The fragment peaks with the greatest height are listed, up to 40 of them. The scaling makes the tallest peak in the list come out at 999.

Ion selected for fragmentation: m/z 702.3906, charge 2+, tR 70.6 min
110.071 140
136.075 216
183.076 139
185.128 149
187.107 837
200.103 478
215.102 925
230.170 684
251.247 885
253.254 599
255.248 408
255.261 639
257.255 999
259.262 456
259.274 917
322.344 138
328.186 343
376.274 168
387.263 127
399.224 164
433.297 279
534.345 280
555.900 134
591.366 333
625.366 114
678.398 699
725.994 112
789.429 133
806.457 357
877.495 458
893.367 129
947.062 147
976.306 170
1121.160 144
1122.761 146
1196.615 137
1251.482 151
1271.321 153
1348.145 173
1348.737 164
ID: DVIAQAQSGTGK(tmt), 0.99
Mods: a TMT 6/10/11-plex tag on K12; Molecular formula: C56[13C]4H103N16[15N]O21; Share of listed intensity explained: 41%; Backbone bonds with an ion: 10 of 11; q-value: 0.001; Order taken from the database: D1-V2
Explained peaks: a2+ at 187.107; b2+ at 215.102; whole tag at 230.170; b3+ at 328.186; y1+ at 376.274; b4+ at 399.224; y2+ at 433.297; y3+ at 534.345; y4+ at 591.366; y5+ at 678.398; y6-NH3+ at 789.429; y6+ at 806.457; y7+ at 877.495

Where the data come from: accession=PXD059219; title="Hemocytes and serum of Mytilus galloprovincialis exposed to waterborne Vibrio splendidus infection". Biological source: Mytilus galloprovincialis. Mediterranean mussels were challenged with waterborne Vibrio splendidus for 24 hours and hemolymph proteomes were compared with unchallenged controls. Hemocytes and serum were analysed separately, each as a TMT 10-plex of 5 control and 5 infected pools, fractionated into 8 high-pH fractions. Conditions of this sample: run type: fraction series; material: hemocytes; tmt mix: 5 control and 5 Vibrio splendidus infected pools; fraction: high pH fraction 3. Proteolytic enzyme: trypsin. Data acquired on LTQ Orbitrap Elite.